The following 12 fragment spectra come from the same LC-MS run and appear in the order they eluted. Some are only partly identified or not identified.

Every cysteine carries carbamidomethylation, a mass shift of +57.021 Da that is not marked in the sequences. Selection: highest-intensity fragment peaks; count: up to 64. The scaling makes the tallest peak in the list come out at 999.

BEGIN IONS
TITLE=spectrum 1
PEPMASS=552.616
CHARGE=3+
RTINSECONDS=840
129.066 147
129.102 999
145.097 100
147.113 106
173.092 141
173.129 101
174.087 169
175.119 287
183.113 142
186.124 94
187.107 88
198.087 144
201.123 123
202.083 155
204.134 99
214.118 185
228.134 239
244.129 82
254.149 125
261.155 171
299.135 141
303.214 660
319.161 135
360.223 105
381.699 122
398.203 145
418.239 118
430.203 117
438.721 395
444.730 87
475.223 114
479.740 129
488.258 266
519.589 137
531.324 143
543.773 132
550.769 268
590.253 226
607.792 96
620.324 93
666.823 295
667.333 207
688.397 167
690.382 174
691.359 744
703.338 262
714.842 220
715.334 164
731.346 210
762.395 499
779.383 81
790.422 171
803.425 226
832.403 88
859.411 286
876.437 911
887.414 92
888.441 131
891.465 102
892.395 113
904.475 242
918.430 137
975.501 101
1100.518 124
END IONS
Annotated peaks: 175.119 = y(1)+ | 475.223 = y(4)+ | 590.253 = y(5)+ | 703.338 = y(6)+ | 888.441 = y(8)+ | 444.730 = y(8)++ | 1100.518 = y(10)+ | 550.769 = y(10)++ | 607.792 = y(11)++ | 714.842 = y(13)++ | 519.589 = y(14)+++
Ranking:
1) VKDVNPDGKIDANDR	90%
Explained intensity: 15%
Bond coverage: 9 of 14

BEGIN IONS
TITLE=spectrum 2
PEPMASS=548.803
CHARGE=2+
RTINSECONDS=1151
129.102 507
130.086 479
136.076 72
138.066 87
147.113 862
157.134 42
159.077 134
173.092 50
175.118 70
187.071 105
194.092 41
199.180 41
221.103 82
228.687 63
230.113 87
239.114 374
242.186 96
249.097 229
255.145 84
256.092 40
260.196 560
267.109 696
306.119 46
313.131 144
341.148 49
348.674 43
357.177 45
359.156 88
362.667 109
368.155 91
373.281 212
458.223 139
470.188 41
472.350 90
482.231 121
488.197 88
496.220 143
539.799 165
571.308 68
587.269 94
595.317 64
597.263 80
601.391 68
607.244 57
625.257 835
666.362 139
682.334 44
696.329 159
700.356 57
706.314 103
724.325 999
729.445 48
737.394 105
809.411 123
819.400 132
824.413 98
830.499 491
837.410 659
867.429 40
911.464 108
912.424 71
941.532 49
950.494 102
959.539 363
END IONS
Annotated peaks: 147.113 = y(1)+ | 260.196 = y(2)+ | 373.281 = y(3)+ | 472.350 = y(4)+ | 601.391 = y(5)+ | 729.445 = y(6)+ | 830.499 = y(7)+ | 959.539 = y(8)+ | 267.109 = b(2)+ | 368.155 = b(3)+ | 496.220 = b(4)+ | 625.257 = b(5)+ | 313.131 = b(5)++ | 724.325 = b(6)+ | 362.667 = b(6)++ | 837.410 = b(7)+ | 950.494 = b(8)+ | 129.102 = y(1)-H2O+ | 130.086 = y(1)-NH3+ | 242.186 = y(2)-H2O+ | 941.532 = y(8)-H2O+ | 249.097 = b(2)-H2O+ | 607.244 = b(5)-H2O+ | 706.314 = b(6)-H2O+ | 819.400 = b(7)-H2O+ | 239.114 = a(2)+ | 597.263 = a(5)+ | 696.329 = a(6)+ | 809.411 = a(7)+ | 539.799 = precursor-H2O++ | 230.113 = int(TQ) | 341.148 = int(ETQ-H2O) | 357.177 = int(QEV) | 359.156 = int(ETQ) | 458.223 = int(TQEV) | 488.197 = int(ETQE)
Ranking:
1) HETQEVLLK	99%
Explained intensity: 82%
Bond coverage: 8 of 8

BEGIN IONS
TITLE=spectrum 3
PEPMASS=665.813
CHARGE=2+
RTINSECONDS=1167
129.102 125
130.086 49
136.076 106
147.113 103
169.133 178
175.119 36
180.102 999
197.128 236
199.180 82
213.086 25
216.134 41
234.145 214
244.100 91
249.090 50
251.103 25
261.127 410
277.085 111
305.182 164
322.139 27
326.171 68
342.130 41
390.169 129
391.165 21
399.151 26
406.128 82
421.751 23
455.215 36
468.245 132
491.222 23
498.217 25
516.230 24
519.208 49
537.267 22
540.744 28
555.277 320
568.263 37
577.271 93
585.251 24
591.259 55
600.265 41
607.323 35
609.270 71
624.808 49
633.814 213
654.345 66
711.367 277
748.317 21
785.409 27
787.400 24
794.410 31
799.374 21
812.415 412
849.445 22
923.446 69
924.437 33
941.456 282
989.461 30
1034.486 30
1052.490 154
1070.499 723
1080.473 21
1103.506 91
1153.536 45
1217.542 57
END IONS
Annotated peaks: 147.113 = y(1)+ | 234.145 = y(2)+ | 305.182 = y(3)+ | 468.245 = y(4)+ | 555.277 = y(5)+ | 654.345 = y(6)+ | 711.367 = y(7)+ | 812.415 = y(8)+ | 941.456 = y(9)+ | 1070.499 = y(10)+ | 1217.542 = y(11)+ | 609.270 = y(11)++ | 261.127 = b(2)+ | 390.169 = b(3)+ | 519.208 = b(4)+ | 129.102 = y(1)-H2O+ | 130.086 = y(1)-NH3+ | 216.134 = y(2)-H2O+ | 537.267 = y(5)-H2O+ | 794.410 = y(8)-H2O+ | 923.446 = y(9)-H2O+ | 924.437 = y(9)-NH3+ | 1052.490 = y(10)-H2O+ | 1153.536 = y(11)-CH4SO+ | 577.271 = y(11)-CH4SO++ | 600.265 = y(11)-H2O++ | 197.128 = b(2)-CH4SO+ | 326.171 = b(3)-CH4SO+ | 455.215 = b(4)-CH4SO+ | 633.814 = precursor-CH4SO++ | 249.090 = int(M[Oxidation]E-CO) | 251.103 = int(SY) | 277.085 = int(M[Oxidation]E) | 322.139 = int(SYA) | 406.128 = int(M[Oxidation]EE) | 136.076 = imm(Y)
Ranking:
1) LM[Oxidation]EETGVSYASK	99%
Explained intensity: 71%
Bond coverage: 11 of 11

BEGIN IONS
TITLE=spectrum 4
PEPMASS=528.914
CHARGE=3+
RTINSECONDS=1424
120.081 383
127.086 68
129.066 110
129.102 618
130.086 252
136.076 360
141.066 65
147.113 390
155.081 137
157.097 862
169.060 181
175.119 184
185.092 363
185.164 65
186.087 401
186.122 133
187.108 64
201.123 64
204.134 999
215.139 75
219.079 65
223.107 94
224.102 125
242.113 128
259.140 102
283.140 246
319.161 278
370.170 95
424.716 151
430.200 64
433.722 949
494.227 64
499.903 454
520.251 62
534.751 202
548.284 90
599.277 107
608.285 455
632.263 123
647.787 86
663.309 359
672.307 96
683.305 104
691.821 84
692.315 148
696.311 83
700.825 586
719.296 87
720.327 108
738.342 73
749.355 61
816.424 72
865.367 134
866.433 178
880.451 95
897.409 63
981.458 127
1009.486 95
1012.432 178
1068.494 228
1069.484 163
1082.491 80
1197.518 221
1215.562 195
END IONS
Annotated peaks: 147.113 = y(1)+ | 700.825 = y(14)++ | 749.355 = y(15)++ | 499.903 = y(15)+++ | 185.092 = b(2)+ | 981.458 = b(10)+ | 1068.494 = b(11)+ | 129.102 = y(1)-H2O+ | 130.086 = y(1)-NH3+ | 691.821 = y(14)-H2O++ | 692.315 = y(14)-NH3++ | 157.097 = a(2)+
Ranking:
1) SPQPVCSPAGSDGTPK	85%
Explained intensity: 31%
Bond coverage: 5 of 15

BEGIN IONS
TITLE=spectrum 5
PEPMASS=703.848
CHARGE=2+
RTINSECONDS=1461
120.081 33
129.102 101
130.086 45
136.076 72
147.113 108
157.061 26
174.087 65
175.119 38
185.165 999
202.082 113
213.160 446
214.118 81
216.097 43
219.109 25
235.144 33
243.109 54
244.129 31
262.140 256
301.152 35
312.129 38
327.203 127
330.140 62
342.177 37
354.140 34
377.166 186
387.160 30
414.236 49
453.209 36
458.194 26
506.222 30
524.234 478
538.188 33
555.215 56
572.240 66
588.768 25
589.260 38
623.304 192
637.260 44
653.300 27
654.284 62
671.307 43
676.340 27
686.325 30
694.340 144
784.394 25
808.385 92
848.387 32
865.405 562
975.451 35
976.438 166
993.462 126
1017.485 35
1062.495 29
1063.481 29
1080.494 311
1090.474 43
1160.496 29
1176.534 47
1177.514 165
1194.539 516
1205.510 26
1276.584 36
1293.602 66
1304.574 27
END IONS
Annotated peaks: 147.113 = y(1)+ | 262.140 = y(2)+ | 377.166 = y(3)+ | 524.234 = y(4)+ | 623.304 = y(5)+ | 694.340 = y(6)+ | 808.385 = y(7)+ | 865.405 = y(8)+ | 993.462 = y(9)+ | 1080.494 = y(10)+ | 1194.539 = y(11)+ | 1293.602 = y(12)+ | 213.160 = b(2)+ | 327.203 = b(3)+ | 414.236 = b(4)+ | 784.394 = b(8)+ | 129.102 = y(1)-H2O+ | 130.086 = y(1)-NH3+ | 244.129 = y(2)-H2O+ | 506.222 = y(4)-H2O+ | 975.451 = y(9)-H2O+ | 976.438 = y(9)-NH3+ | 1176.534 = y(11)-H2O+ | 1177.514 = y(11)-NH3+ | 588.768 = y(11)-H2O++ | 589.260 = y(11)-NH3++ | 1276.584 = y(12)-NH3+ | 185.165 = a(2)+ | 174.087 = int(NS-CO) | 202.082 = int(NS) | 214.118 = int(VN) | 216.097 = int(SQ) | 243.109 = int(GNA) | 301.152 = int(VNS) | 312.129 = int(NSQ-H2O) | 330.140 = int(NSQ) | 342.177 = int(GNAV) | 387.160 = int(NSQG) | 120.081 = imm(F)
Ranking:
1) IVNSQGNAVFDDK	99%
Explained intensity: 87%
Bond coverage: 12 of 12

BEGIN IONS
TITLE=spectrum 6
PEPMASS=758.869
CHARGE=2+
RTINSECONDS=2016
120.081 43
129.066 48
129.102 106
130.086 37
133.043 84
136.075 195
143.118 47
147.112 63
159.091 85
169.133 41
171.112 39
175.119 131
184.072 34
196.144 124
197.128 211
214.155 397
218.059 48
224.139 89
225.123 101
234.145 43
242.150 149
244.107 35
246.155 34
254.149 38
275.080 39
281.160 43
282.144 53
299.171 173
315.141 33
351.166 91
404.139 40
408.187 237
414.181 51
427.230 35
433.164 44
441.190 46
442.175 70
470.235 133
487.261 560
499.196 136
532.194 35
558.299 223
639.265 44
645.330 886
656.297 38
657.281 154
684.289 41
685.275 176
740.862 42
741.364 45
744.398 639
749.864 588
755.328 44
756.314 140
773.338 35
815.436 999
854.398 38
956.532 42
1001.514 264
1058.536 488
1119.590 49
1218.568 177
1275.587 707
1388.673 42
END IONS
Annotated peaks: 175.119 = y(1)+ | 246.155 = y(2)+ | 487.261 = y(5)+ | 558.299 = y(6)+ | 645.330 = y(7)+ | 744.398 = y(8)+ | 815.436 = y(9)+ | 1001.514 = y(10)+ | 1058.536 = y(11)+ | 1218.568 = y(12)+ | 1275.587 = y(13)+ | 1388.673 = y(14)+ | 242.150 = b(2)+ | 299.171 = b(3)+ | 773.338 = b(7)+ | 470.235 = y(5)-NH3+ | 224.139 = b(2)-H2O+ | 225.123 = b(2)-NH3+ | 281.160 = b(3)-H2O+ | 282.144 = b(3)-NH3+ | 441.190 = b(4)-H2O+ | 442.175 = b(4)-NH3+ | 499.196 = b(5)-NH3+ | 684.289 = b(6)-H2O+ | 685.275 = b(6)-NH3+ | 755.328 = b(7)-H2O+ | 756.314 = b(7)-NH3+ | 854.398 = b(8)-H2O+ | 214.155 = a(2)+ | 749.864 = precursor-H2O++ | 143.118 = int(LG-CO) | 171.112 = int(LG) | 218.059 = int(GC) | 244.107 = int(GW) | 275.080 = int(GCG) | 404.139 = int(CGW) | 133.043 = imm(C(cam)) | 159.091 = imm(W)
Ranking:
1) QLGCGWAVSAPGSAR	99%
Explained intensity: 81%
Bond coverage: 12 of 14

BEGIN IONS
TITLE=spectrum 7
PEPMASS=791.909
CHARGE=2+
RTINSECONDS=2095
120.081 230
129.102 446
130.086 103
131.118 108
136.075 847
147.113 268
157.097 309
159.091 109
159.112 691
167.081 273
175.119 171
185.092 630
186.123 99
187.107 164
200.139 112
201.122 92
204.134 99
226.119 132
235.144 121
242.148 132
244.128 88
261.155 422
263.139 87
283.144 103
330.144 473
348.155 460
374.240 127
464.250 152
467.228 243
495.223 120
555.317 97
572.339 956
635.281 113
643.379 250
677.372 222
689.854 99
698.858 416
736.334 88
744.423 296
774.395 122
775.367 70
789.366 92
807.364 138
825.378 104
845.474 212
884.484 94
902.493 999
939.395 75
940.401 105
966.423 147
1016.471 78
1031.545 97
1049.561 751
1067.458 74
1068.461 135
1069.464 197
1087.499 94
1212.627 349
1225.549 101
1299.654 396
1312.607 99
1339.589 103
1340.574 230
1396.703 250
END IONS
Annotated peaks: 147.113 = y(1)+ | 261.155 = y(2)+ | 374.240 = y(3)+ | 572.339 = y(5)+ | 643.379 = y(6)+ | 744.423 = y(7)+ | 845.474 = y(8)+ | 902.493 = y(9)+ | 1049.561 = y(10)+ | 1212.627 = y(11)+ | 1299.654 = y(12)+ | 1396.703 = y(13)+ | 698.858 = y(13)++ | 187.107 = b(2)+ | 129.102 = y(1)-H2O+ | 130.086 = y(1)-NH3+ | 244.128 = y(2)-NH3+ | 555.317 = y(5)-NH3+ | 884.484 = y(9)-H2O+ | 1031.545 = y(10)-H2O+ | 689.854 = y(13)-H2O++ | 159.112 = a(2)+ | 157.097 = int(PS-CO) | 167.081 = int(PS-H2O) | 185.092 = int(PS) | 330.144 = int(PSY-H2O) | 348.155 = int(PSY) | 495.223 = int(PSYF) | 120.081 = imm(F) | 136.075 = imm(Y)
Ranking:
1) SVPSYFGTTAPTINK	99%
Explained intensity: 72%
Bond coverage: 12 of 14

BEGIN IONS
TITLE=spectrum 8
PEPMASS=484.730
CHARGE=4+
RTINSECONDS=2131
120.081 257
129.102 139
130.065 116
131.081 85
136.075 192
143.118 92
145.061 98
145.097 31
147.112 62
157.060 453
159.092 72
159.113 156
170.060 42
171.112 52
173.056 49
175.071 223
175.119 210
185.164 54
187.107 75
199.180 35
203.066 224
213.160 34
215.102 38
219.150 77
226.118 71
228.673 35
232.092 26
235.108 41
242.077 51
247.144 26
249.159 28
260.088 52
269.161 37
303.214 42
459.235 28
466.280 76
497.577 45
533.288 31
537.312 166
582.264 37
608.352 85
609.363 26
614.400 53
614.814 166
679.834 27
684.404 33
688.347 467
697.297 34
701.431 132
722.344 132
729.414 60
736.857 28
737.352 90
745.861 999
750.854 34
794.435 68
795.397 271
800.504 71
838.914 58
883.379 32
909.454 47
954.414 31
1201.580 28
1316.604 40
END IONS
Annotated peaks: 175.119 = y(1)+ | 303.214 = y(2)+ | 466.280 = y(3)+ | 537.312 = y(4)+ | 269.161 = y(4)++ | 608.352 = y(5)+ | 794.435 = y(6)+ | 909.454 = y(7)+ | 533.288 = y(8)++ | 614.814 = y(9)++ | 688.347 = y(10)++ | 459.235 = y(10)+++ | 745.861 = y(11)++ | 497.577 = y(11)+++ | 795.397 = y(12)++ | 838.914 = y(13)++ | 203.066 = b(2)+ | 260.088 = b(3)+ | 679.834 = y(10)-NH3++ | 736.857 = y(11)-H2O++ | 737.352 = y(11)-NH3++ | 242.077 = b(3)-H2O+ | 175.071 = a(2)+ | 232.092 = a(3)+ | 145.061 = int(GS) | 159.113 = int(SV-CO) | 173.056 = int(DG) | 187.107 = int(SV) | 215.102 = int(VD) | 235.108 = int(AY) | 582.264 = int(DFYR) | 120.081 = imm(F) | 136.075 = imm(Y) | 159.092 = imm(W)
Ranking:
1) SDGSVDFYRDWAAYKR	99%
Explained intensity: 68%
Bond coverage: 14 of 15

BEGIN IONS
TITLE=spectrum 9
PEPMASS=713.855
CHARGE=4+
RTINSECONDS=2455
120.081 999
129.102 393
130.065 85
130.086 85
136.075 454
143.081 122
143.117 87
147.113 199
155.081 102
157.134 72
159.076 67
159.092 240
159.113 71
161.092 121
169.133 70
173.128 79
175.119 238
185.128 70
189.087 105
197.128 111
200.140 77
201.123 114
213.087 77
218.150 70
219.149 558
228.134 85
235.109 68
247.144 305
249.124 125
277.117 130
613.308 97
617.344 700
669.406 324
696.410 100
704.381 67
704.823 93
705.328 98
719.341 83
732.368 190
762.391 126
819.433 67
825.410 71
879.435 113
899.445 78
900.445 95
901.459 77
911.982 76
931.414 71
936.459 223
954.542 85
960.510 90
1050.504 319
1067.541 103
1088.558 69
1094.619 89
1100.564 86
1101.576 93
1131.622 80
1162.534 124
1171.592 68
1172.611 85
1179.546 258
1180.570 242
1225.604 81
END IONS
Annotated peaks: 147.113 = y(1)+ | 218.150 = y(2)+ | 960.510 = y(9)+ | 1088.558 = y(10)+ | 1225.604 = y(11)+ | 613.308 = y(11)++ | 762.391 = y(14)++ | 911.982 = y(17)++ | 1067.541 = y(20)++ | 189.087 = b(2)+ | 719.341 = b(6)+ | 931.414 = b(8)+ | 129.102 = y(1)-H2O+ | 130.086 = y(1)-NH3+ | 200.140 = y(2)-H2O+ | 201.123 = y(2)-NH3+ | 161.092 = a(2)+ | 159.092 = imm(W)
Ranking:
1) STWDKTPDVDAINALHQSELDALNAK	90%
Explained intensity: 22%
Bond coverage: 10 of 25

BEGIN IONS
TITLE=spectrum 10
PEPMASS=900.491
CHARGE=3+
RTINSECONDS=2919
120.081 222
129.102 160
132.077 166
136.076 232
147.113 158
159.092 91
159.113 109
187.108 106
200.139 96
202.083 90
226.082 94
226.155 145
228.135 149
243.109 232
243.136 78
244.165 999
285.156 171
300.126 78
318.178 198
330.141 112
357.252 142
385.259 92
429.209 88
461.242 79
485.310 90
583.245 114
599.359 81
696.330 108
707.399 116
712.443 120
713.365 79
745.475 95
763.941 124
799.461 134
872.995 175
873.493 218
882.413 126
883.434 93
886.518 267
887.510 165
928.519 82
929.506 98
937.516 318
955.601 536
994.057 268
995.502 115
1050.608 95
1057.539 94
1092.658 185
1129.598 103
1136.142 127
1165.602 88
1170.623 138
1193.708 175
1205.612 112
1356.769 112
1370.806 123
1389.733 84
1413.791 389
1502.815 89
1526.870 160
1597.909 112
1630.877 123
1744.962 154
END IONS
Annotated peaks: 147.113 = y(1)+ | 244.165 = y(2)+ | 357.252 = y(3)+ | 485.310 = y(4)+ | 955.601 = y(8)+ | 1092.658 = y(9)+ | 1193.708 = y(10)+ | 1356.769 = y(11)+ | 1413.791 = y(12)+ | 707.399 = y(12)++ | 1526.870 = y(13)+ | 763.941 = y(13)++ | 1597.909 = y(14)+ | 799.461 = y(14)++ | 1744.962 = y(15)+ | 872.995 = y(15)++ | 937.516 = y(16)++ | 994.057 = y(17)++ | 1050.608 = y(18)++ | 1136.142 = y(20)++ | 187.108 = b(2)+ | 429.209 = b(4)+ | 713.365 = b(7)+ | 129.102 = y(1)-H2O+ | 226.155 = y(2)-H2O+ | 928.519 = y(16)-H2O++ | 583.245 = b(6)-NH3+ | 696.330 = b(7)-NH3+ | 159.113 = a(2)+ | 200.139 = int(NI-CO) | 202.083 = int(SN) | 228.135 = int(NI) | 243.109 = int(NQ) | 243.136 = int(IE) | 285.156 = int(GNI) | 330.141 = int(SNQ) | 461.242 = int(IEFA) | 599.359 = int(PIFIQ) | 712.443 = int(PIFIQL) | 120.081 = imm(F) | 136.076 = imm(Y) | 873.493 = y(15)++ 13C
Ranking:
1) VSNQGNIIEFALGYTHPIFIQLPK	50%
2) VSNQGNLIEFALGYTHPIFIQLPK	50%
These differ only by I and L, which have the same mass.

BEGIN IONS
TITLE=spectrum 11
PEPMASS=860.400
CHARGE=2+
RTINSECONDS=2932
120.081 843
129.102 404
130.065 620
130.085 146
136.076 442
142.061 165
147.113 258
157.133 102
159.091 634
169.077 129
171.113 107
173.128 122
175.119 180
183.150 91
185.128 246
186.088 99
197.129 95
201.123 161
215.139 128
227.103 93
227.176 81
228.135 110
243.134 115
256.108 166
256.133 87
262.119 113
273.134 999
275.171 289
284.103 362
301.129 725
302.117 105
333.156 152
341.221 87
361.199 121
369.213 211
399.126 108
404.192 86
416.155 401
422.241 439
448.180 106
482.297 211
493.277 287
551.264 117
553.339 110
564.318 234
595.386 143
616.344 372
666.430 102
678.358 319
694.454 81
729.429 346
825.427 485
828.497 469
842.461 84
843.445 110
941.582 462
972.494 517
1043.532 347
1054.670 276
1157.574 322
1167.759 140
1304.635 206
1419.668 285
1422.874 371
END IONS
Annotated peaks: 147.113 = y(1)+ | 275.171 = y(3)+ | 422.241 = y(4)+ | 493.277 = y(5)+ | 564.318 = y(6)+ | 678.358 = y(7)+ | 825.427 = y(8)+ | 972.494 = y(9)+ | 1043.532 = y(10)+ | 1157.574 = y(11)+ | 1304.635 = y(12)+ | 1419.668 = y(13)+ | 301.129 = b(2)+ | 416.155 = b(3)+ | 129.102 = y(1)-H2O+ | 130.085 = y(1)-NH3+ | 201.123 = y(2)-NH3+ | 284.103 = b(2)-NH3+ | 399.126 = b(3)-NH3+ | 273.134 = a(2)+ | 186.088 = int(NA) | 262.119 = int(FN) | 333.156 = int(FNA) | 404.192 = int(FNAA) | 448.180 = int(DFNA) | 120.081 = imm(F) | 159.091 = imm(W)
Ranking:
1) NWDFNAFFNAAFGAK	99%
Explained intensity: 57%
Bond coverage: 12 of 14

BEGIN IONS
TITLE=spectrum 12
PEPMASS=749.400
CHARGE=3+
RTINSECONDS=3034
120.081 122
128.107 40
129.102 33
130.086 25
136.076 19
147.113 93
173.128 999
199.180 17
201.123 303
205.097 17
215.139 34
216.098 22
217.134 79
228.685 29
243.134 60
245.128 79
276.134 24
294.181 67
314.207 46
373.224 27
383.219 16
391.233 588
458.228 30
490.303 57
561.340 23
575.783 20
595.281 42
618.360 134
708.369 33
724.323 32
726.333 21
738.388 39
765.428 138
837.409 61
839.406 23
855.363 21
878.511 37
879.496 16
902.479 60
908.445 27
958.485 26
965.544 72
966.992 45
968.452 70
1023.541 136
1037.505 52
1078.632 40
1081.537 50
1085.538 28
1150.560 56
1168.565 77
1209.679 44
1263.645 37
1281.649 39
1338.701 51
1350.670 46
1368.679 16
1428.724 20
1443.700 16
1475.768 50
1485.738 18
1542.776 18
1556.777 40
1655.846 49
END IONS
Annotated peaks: 147.113 = y(1)+ | 294.181 = y(2)+ | 391.233 = y(3)+ | 490.303 = y(4)+ | 561.340 = y(5)+ | 618.360 = y(6)+ | 765.428 = y(7)+ | 383.219 = y(7)++ | 878.511 = y(8)+ | 965.544 = y(9)+ | 1078.632 = y(10)+ | 1209.679 = y(11)+ | 1338.701 = y(12)+ | 1475.768 = y(13)+ | 738.388 = y(13)++ | 902.479 = y(16)++ | 966.992 = y(17)++ | 1023.541 = y(18)++ | 201.123 = b(2)+ | 314.207 = b(3)+ | 1168.565 = b(10)+ | 1281.649 = b(11)+ | 1368.679 = b(12)+ | 129.102 = y(1)-H2O+ | 130.086 = y(1)-NH3+ | 373.224 = y(3)-H2O+ | 958.485 = y(17)-NH3++ | 1150.560 = b(10)-H2O+ | 575.783 = b(10)-H2O++ | 1263.645 = b(11)-H2O+ | 1350.670 = b(12)-H2O+ | 173.128 = a(2)+ | 205.097 = int(FG) | 215.139 = int(LE-CO) | 216.098 = int(SQ) | 217.134 = int(PF-CO) | 243.134 = int(LE) | 245.128 = int(PF) | 276.134 = int(FGA) | 120.081 = imm(F)
Ranking:
1) SILESQLHEMLSLFGAVPFK	99%
Explained intensity: 83%
Bond coverage: 16 of 19

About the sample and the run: Enzymatic digestion was performed using trypsin. Instrument used: Q Exactive HF. Fragmentation used: HCD.